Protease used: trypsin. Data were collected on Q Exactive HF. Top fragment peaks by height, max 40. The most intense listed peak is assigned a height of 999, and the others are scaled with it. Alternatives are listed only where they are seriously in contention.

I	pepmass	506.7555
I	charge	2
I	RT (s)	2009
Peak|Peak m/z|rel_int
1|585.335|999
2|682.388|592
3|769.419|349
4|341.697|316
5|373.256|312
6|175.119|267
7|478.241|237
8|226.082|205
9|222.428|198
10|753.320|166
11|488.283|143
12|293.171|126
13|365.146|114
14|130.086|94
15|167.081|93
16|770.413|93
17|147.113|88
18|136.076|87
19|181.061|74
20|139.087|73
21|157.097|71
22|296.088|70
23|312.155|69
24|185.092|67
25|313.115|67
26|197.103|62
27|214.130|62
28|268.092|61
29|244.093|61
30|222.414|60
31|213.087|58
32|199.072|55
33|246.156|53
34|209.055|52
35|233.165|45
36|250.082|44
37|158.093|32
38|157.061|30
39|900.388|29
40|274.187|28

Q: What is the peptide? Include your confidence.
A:
1. ENSPPDVVR [99%]

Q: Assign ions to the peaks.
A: 175.12 (y1), 274.19 (y2), 373.26 (y3), 488.28 (y4), 585.34 (y5), 293.17 (y5²⁺), 682.39 (y6), 341.70 (y6²⁺), 769.42 (y7), 244.09 (b2), 158.09 (y1-NH3), 226.08 (b2-H2O), 313.12 (b3-H2O), 157.10 (int(SP-CO)), 167.08 (int(SP-H2O)), 185.09 (int(SP)), 213.09 (int(PD)), 312.16 (int(PDV))

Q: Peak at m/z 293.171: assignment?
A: The ion y5²⁺ gives the peak at m/z 293.171; it corresponds to the last 5 residues (PDVVR), charge 2+.